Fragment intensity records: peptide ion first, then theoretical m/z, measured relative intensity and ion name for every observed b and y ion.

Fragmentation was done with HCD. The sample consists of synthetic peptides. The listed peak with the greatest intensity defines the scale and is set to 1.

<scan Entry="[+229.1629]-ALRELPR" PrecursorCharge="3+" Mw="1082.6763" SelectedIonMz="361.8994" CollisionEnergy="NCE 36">
<x>136.589 175.119 193.132 272.172 285.700 301.207 335.703 350.221 385.256 392.245 406.763 414.291 514.298 570.393 699.435 812.519</x>
<RelativeIntensity>0.070 0.930 0.020 1.000 0.520 1.000 0.050 0.920 0.470 0.190 0.400 0.480 0.600 0.010 0.030 0.010</RelativeIntensity>
<ion>"y2++" "y1" "y3++" "y2" "b3++" "b1" "y5++" "b4++" "y3" "y6++" "b5++" "b2" "y4" "b3" "b4" "b5"</ion>
</scan>

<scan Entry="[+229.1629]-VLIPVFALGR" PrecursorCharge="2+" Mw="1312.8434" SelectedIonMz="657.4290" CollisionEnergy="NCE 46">
<x>175.119 232.140 329.239 345.224 416.262 442.323 555.407 563.330 652.460 662.398 751.528 759.451 872.535 898.596 985.619</x>
<RelativeIntensity>0.460 0.130 1.000 0.060 0.090 0.860 0.670 0.070 0.030 0.030 0.170 0.260 0.060 0.020 0.080</RelativeIntensity>
<ion>"y1" "y2" "b1" "y3" "y4" "b2" "b3" "y5" "b4" "y6" "b5" "y7" "y8" "b6" "y9"</ion>
</scan>

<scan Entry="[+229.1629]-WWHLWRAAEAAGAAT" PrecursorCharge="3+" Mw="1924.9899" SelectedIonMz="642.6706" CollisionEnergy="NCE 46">
<x>120.066 191.103 370.198 416.250 426.740 519.779 597.830 602.329 668.867 733.388 739.388 768.907 804.425 832.936 852.472 1038.551</x>
<RelativeIntensity>0.930 0.220 0.350 0.750 0.100 0.060 0.200 0.260 0.160 1.000 0.420 0.360 0.110 0.170 0.230 0.050</RelativeIntensity>
<ion>"y1" "y2" "b3++" "b1" "b4++" "b5++" "b6++" "b2" "b8++" "b9++" "b3" "b10++" "b11++" "b12++" "b4" "b5"</ion>
</scan>

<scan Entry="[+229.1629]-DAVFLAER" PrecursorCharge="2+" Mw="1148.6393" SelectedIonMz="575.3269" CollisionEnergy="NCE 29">
<x>175.119 345.197 416.234 515.303 635.351 662.371 734.420 775.455 805.457 846.492 975.535</x>
<RelativeIntensity>1.000 0.330 0.160 0.380 0.130 0.610 0.150 0.610 0.540 0.560 0.670</RelativeIntensity>
<ion>"y1" "b1" "b2" "b3" "y5" "b4" "y6" "b5" "y7" "b6" "b7"</ion>
</scan>

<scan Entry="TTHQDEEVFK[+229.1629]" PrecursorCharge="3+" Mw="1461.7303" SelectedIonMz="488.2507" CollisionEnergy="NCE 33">
<x>262.176 340.162 356.648 376.276 421.170 468.220 523.344 583.247 622.413 712.290 841.332 940.401</x>
<RelativeIntensity>0.110 0.070 0.020 0.680 0.020 0.070 1.000 0.120 0.120 0.160 0.300 0.030</RelativeIntensity>
<ion>"y2++" "b3" "b6++" "y1" "b7++" "b4" "y2" "b5" "y3" "b6" "b7" "b8"</ion>
</scan>

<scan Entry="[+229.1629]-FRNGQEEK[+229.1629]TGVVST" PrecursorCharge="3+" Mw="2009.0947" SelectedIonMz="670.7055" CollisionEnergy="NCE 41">
<x>120.066 207.098 267.173 306.166 324.195 352.706 377.239 416.735 481.256 533.340 545.778 563.304 682.367 704.404 724.407 739.388 774.930 803.441 817.439 832.463 852.975 902.510 920.561 961.505 1090.548 1363.727</x>
<RelativeIntensity>0.833 0.979 0.354 0.042 0.188 0.188 0.271 0.208 0.458 0.188 0.396 0.146 0.125 0.146 0.354 0.062 0.563 1.000 0.083 0.083 0.396 0.083 0.062 0.146 0.292 0.062</RelativeIntensity>
<ion>"y1" "y2" "b2++" "y3" "b3++" "b4++" "b1" "b5++" "b6++" "b2" "b7++" "y6" "y11++" "b4" "b8++" "y12++" "b9++" "b10++" "y13++" "b5" "b11++" "b12++" "y7" "b6" "b7" "y11"</ion>
</scan>

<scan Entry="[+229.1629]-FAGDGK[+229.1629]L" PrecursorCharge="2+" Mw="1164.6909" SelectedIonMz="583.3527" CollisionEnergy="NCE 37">
<x>377.239 448.276 489.360 505.297 517.805 546.381 620.324 661.408 677.346 718.430 789.467</x>
<RelativeIntensity>0.480 0.300 0.070 0.110 0.130 1.000 0.820 0.060 0.050 0.260 0.530</RelativeIntensity>
<ion>"b1" "b2" "y2" "b3" "b6++" "y3" "b4" "y4" "b5" "y5" "y6"</ion>
</scan>

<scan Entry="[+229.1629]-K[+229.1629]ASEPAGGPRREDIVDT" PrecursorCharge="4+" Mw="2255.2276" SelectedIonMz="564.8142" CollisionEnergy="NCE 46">
<x>120.066 235.092 294.218 329.736 373.252 437.774 470.614 486.300 521.818 522.647 550.329 565.662 578.840 604.004 627.366 691.855 874.540</x>
<RelativeIntensity>0.130 0.080 0.100 0.080 0.200 1.000 0.030 0.100 0.090 0.020 0.070 0.030 0.070 0.060 0.020 0.030 0.020</RelativeIntensity>
<ion>"y1" "y2" "b1++" "b2++" "b3++" "b4++" "b10+++" "b5++" "b6++" "b11+++" "b7++" "b12+++" "b8++" "b13+++" "b9++" "y13++" "b4"</ion>
</scan>

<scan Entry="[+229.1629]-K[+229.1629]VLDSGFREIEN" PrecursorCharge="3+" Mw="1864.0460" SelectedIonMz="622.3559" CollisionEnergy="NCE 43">
<x>133.061 262.103 294.218 343.752 400.294 457.807 501.323 529.834 587.428 603.368 686.497 802.482 864.421 914.608 951.453 1058.661 1066.480 1179.564 1278.632</x>
<RelativeIntensity>0.210 0.020 0.550 0.360 0.200 1.000 0.140 0.640 0.160 0.230 0.050 0.030 0.040 0.060 0.250 0.040 0.050 0.050 0.040</RelativeIntensity>
<ion>"y1" "y2" "b1++" "b2++" "b3++" "b4++" "b5++" "b6++" "b1" "b7++" "b2" "b10++" "y7" "b4" "y8" "b6" "y9" "y10" "y11"</ion>
</scan>